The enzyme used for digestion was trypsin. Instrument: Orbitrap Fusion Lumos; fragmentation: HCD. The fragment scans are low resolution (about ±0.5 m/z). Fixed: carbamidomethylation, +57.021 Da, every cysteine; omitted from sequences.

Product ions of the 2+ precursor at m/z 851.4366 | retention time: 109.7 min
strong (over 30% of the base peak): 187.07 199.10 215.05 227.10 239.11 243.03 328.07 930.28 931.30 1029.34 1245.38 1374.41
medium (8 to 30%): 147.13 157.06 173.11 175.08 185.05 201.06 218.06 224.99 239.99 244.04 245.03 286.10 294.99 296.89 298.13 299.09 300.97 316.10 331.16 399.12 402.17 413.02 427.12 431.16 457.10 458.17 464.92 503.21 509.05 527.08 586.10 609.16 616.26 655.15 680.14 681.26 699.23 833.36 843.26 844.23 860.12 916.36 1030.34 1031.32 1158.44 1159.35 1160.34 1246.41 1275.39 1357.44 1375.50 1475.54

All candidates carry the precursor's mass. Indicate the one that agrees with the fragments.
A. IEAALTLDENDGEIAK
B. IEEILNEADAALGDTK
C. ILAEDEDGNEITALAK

C - ILAEDEDGNEITALAK. How many b and y ions does each candidate match? 4 for A, 4 for B and 15 for C.

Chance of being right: 0.99
Assigned peaks: 147.13 -> y(1), 218.06 -> y(2), 331.16 -> y(3), 402.17 -> y(4), 503.21 -> y(5), 616.26 -> y(6), 916.36 -> y(9), 1275.39 -> y(12), 1475.54 -> y(14), 227.10 -> b(2), 298.13 -> b(3), 427.12 -> b(4), 843.26 -> b(8), 201.06 -> y(2)-NH3, 199.10 -> a(2), 399.12 -> a(4), 844.23 -> b(8) isotope